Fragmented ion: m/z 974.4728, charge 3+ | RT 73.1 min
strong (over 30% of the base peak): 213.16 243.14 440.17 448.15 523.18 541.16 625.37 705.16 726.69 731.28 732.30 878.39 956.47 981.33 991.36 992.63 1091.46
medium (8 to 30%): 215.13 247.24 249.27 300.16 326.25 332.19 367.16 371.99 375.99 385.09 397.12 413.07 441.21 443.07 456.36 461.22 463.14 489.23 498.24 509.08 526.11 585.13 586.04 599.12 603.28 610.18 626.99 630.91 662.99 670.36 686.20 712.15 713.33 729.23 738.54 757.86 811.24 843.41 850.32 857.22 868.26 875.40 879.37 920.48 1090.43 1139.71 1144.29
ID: IEESDMYLYPDLNTFVIFPWTAEK, 99%
Error: +2.9 ppm
From protein: Glutamine synthetase (glnA, P12425)
Protein positions: 63-86
Protein's organism: Bacillus subtilis
Order not shown by the fragments: I1-E2, S4-M6, Y9-L12, N13-F15, P19-W20, T21-K24
Explained peaks: {"y4": 448.15, "y6": 731.28, "y7": 878.39, "y8": 991.36, "y9": 1090.43, "y12++": 726.69, "b2": 243.14, "b3": 371.99, "b6": 705.16, "b7": 868.26, "b8": 981.33, "b7-H2O": 850.32, "a2": 215.13, "b9 or b19++": 1144.29, "y6 iso1": 732.30, "y7 iso1": 879.37}

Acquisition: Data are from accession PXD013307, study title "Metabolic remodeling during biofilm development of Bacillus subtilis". Organism of origin: Bacillus subtilis subsp. subtilis NCIB 3610 = ATCC 6051 = DSM 10. The sample: strain: NCIB 3610; material: pellicle biofilm cells; time: 28 h. Digestion of the proteins employed trypsin. MS2 fragmentation method: HCD. Fragment m/z values are accurate only to about 0.5.